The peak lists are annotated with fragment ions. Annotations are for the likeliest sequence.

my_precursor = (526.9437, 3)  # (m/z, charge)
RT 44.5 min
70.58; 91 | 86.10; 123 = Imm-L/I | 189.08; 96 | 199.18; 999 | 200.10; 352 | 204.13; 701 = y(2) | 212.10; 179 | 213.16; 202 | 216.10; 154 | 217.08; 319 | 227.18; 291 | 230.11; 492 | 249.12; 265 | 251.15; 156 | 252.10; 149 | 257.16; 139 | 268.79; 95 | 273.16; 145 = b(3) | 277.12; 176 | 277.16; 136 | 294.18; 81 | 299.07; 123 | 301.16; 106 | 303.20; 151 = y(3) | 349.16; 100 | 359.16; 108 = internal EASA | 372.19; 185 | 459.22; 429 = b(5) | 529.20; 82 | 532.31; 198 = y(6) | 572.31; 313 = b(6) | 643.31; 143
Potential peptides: {"SGKDAIAQFEASAVGK": "moderate"}

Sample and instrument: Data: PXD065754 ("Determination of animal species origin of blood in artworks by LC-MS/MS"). Conditions of this sample: extract: tryptic peptide digest. Protease used: trypsin. MS instrument: timsTOF HT.